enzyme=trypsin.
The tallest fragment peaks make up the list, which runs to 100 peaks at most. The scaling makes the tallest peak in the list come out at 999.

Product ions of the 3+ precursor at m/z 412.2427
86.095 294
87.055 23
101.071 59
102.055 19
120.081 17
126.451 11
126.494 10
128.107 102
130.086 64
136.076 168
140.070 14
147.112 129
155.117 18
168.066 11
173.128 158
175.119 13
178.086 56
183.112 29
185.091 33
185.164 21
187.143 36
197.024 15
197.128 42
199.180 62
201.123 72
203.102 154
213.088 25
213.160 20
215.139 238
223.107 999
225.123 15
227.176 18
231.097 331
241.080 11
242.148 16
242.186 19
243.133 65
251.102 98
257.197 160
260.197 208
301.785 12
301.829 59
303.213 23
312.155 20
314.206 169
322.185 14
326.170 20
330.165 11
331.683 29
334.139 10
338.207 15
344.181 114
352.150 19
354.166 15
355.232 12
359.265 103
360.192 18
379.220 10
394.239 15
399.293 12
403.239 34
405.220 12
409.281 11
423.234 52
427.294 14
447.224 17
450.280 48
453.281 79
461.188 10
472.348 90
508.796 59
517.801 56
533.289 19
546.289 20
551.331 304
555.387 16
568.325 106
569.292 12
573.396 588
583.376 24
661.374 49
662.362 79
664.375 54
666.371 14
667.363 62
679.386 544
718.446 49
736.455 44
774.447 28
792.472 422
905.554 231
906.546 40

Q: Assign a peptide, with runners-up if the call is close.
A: VTELLQTFRK
Confidence: 0.99

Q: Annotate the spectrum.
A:
* 679.386 = y5
* 792.472 = y6
* 551.331 = y4
* 86.095 = imm(L/I)
* 905.554 = y7
* 173.128 = a2
* 147.112 = y1
* 344.181 = int TEL
* 568.325 = y9++
* 453.281 = y7++
* 662.362 = y5-NH3
* 201.123 = b2
* 130.086 = y1-NH3
* 667.363 = b6-NH3
* 508.796 = y8-H2O++
* 101.071 = imm(Q)
* 517.801 = y8++
* 661.374 = y5-H2O
* 450.280 = y3
* 331.683 = y5-NH3++
* 183.112 = b2-H2O
* 303.213 = y2
* 312.155 = b3-H2O
* 326.170 = int TEL-H2O
* 102.055 = imm(E)
* 120.081 = imm(F)
* 355.232 = int LLQ
* 405.220 = int TFR
* 330.165 = b3
* 379.220 = y9+++
Apparently also in the isolation window: SYTLVLK (2+), giving b2 251.102, y2 260.197, b3 352.150, y3 359.265, y4 472.348, y5 573.396, y6 736.455